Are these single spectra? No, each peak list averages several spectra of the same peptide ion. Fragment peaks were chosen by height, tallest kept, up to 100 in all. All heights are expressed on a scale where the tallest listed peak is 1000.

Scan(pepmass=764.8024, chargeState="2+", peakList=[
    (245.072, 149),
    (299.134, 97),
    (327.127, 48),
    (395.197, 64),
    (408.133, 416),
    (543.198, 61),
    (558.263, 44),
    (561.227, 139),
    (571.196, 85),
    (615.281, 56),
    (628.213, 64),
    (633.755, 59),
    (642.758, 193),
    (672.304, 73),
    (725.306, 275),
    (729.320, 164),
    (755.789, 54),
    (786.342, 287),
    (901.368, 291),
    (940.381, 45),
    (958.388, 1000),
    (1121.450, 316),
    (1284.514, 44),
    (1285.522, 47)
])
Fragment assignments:
mz,ion
395.197,y3 +GYR
558.263,y4 +Y
615.281,y5 +G
672.304,y6 +G
729.320,y7 +G
786.342,y8 +G
901.368,y9 +N(deam)
958.388,y10 +G
1121.450,y11 +Y
561.227,y11^2
1284.514,y12 +Y
642.758,y12^2
245.072,b2 +DE
408.133,b3 +Y
571.196,b4 +Y
628.213,b5 +G
543.198,a4
755.789,parent-H2O^2
299.134,internal YY-CO
327.127,internal YY
1285.522,y12 13C
Top hit: DEYYGN(deam)GGGGYGYR
ID confidence: confident, 99%
PTMs: deamidation on N6
Formula: C67H85N17O25
Calculated mass: 1527.5903 Da
Explained intensity: 91%
Backbone bonds with an ion: 10 of 13
Order not shown by the fragments: D1-E2, G12-R14

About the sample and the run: The biological source of the sample is Zea mays. Precursors were fragmented using CID.